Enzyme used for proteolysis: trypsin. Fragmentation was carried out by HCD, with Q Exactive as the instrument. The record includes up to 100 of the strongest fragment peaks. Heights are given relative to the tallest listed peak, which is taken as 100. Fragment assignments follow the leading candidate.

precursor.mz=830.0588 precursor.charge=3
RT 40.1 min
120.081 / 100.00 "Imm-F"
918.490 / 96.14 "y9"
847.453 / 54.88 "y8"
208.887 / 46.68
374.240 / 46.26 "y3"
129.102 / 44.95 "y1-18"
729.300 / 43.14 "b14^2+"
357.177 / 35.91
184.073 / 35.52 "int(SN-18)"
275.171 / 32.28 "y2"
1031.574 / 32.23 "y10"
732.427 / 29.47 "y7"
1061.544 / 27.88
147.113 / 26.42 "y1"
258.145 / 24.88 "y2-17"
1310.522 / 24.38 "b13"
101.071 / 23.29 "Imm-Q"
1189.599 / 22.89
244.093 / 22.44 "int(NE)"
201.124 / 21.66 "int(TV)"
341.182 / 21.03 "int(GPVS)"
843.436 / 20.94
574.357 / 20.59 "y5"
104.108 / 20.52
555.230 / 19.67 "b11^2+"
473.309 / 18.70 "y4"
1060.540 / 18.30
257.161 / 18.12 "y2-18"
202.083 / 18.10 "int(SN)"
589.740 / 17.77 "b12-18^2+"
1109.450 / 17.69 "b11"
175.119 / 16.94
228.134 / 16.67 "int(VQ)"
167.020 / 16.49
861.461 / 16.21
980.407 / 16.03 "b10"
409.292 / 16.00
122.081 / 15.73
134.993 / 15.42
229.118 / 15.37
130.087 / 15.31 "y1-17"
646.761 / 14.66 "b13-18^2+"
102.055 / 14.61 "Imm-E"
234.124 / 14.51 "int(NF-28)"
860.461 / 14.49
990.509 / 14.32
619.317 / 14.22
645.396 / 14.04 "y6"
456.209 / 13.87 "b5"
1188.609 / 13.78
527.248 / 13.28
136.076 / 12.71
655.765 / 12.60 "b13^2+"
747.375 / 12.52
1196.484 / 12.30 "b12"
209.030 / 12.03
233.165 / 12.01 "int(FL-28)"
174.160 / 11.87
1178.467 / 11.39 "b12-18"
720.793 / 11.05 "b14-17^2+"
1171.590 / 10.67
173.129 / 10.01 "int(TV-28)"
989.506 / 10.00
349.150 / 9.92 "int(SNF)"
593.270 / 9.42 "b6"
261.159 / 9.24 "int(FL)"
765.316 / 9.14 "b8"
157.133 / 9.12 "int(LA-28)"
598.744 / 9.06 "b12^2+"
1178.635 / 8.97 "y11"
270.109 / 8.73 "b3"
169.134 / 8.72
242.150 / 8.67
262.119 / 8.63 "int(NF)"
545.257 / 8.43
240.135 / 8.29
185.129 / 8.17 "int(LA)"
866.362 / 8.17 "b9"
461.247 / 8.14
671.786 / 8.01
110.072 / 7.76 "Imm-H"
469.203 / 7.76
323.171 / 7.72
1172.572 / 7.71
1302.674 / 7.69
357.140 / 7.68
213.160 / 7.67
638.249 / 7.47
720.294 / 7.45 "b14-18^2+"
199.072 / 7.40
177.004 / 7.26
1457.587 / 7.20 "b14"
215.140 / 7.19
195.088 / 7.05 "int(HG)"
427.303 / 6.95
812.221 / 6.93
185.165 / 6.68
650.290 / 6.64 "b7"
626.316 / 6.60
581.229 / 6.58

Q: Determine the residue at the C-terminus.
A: Lysine (K).

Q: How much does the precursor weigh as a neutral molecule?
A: The expression (m/z − 1.00728) × 3 evaluates to 2487.155 Da.

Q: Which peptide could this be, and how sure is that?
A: DGPVSHGDTNESNFLADSATVVQK (confidence 99%)

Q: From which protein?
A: Ubiquitin carboxyl-terminal hydrolase (A0A1I8HFY2), residues 240 to 263; the same sequence is also encoded elsewhere (other genes: 5).

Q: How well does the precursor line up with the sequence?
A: Taking 830.0577 as the calculated m/z, the error equals +1.3 ppm.

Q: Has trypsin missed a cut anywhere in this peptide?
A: None were missed.

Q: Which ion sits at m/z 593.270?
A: m/z 593.270 is due to b6, that is, the first 6 residues (DGPVSH), charge 1+.